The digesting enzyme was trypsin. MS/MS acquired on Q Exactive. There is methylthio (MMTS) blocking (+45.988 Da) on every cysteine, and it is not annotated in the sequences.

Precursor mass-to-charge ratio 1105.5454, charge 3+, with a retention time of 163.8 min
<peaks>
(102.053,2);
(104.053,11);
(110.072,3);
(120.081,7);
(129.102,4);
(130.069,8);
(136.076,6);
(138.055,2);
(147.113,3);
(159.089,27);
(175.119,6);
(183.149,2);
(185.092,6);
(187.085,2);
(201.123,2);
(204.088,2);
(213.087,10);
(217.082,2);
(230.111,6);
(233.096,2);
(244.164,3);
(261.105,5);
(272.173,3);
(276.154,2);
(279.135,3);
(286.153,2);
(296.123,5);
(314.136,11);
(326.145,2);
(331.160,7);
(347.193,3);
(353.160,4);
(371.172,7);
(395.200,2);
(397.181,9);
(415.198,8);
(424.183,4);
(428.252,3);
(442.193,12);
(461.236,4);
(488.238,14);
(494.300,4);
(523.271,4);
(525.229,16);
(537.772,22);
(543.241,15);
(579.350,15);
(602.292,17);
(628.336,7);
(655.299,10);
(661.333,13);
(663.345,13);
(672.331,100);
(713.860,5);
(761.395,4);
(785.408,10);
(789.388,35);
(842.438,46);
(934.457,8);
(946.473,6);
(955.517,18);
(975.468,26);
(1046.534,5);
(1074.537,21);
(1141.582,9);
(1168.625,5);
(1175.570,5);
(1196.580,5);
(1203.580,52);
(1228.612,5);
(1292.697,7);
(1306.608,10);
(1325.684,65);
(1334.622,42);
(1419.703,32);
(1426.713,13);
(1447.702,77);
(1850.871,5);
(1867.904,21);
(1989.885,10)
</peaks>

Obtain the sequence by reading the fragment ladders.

At charge 3+, a precursor m/z of 1105.5454 gives a neutral mass of 3313.614 Da.

y ions: C-terminus first, starting mass water plus a proton (19.018):
y1 147.113: +128.095 = K
y2 276.154: +129.041 = E
y3 347.193: +71.039 = A
y4 461.236: +114.043 = N
y6 672.331: +211.095 = a gap that may be N + P (this step gives no order)
y7 785.408: +113.077 = L/I
y8 842.438: +57.030 = G
y9 955.517: +113.079 = L/I
y10 1141.582: +186.065 = W
y11 1228.612: +87.030 = S
y12 1325.684: +97.072 = P
y13 1426.713: +101.029 = T
y 1867.904: +441.191 = unidentified residues
Last y -> MH+ (whole peptide): 1446.72 = unidentified residues

b series read N-terminus first; origin at a proton (1.007):
b2 286.153: +285.146 = a gap that may be E + R, or V + W (this step gives no order)
b3 415.198: +129.045 = E
b5 661.333: +246.135 = a gap that may be F + V (this step gives no order)
b6 789.388: +128.055 = Q
b7 975.468: +186.080 = W
b8 1074.537: +99.069 = V
b9 1203.580: +129.043 = E
b10 1334.622: +131.042 = M
b11 1447.702: +113.080 = L/I

From these steps alone: (285.146 Da)E(246.135 Da)QWVEML(441.191 Da)TPSWLGL(211.095 Da)NAEK. Read L as L or I.

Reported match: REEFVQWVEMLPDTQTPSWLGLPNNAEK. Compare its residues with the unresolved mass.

285.146 Da is RE, whose residues add up to 285.144.
246.135 Da is FV, whose residues add up to 246.137.
441.191 Da is PDTQ, whose residues add up to 441.186.
211.095 Da is PN, whose residues add up to 211.096.
The whole peptide comes to 3313.608 Da, against 3313.614 measured.

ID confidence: confident, 99%
Ions assigned: 104.05 (M immonium); 120.08 (F immonium); 129.10 (y1-H2O); 130.07 (y2-NH3^2+); 147.11 (y1); 159.09 (W immonium); 185.09 (internal PS); 213.09 (internal PD); 217.08 (internal DT); 230.11 (internal TQ); 276.15 (y2); 279.14 (y5-H2O^2+); 286.15 (b2); 296.12 (internal PDT-H2O); 314.14 (internal PDT); 326.15 (internal PNN); 331.16 (internal TQT); 347.19 (y3); 353.16 (internal PSW-H2O); 371.17 (internal PSW); 395.20 (b6^2+); 397.18 (b3-H2O); 415.20 (b3); 442.19 (internal PDTQ); 461.24 (y4); 488.24 (b7^2+); 537.77 (b8^2+); 543.24 (internal PDTQT); 602.29 (b9^2+); 655.30 (y6-NH3); 661.33 (b5); 663.35 (y12^2+); 672.33 (y6); 713.86 (y13^2+); 761.40 (a6); 785.41 (y7); 789.39 (b6); 842.44 (y8); 934.46 (y17^2+); 955.52 (y9); 975.47 (b7); 1046.53 (a8); 1074.54 (b8); 1141.58 (y10); 1203.58 (b9); 1228.61 (y11); 1325.68 (y12); 1334.62 (b10); 1419.70 (a11); 1426.71 (y13); 1447.70 (b11); 1850.87 (y17-NH3); 1867.90 (y17)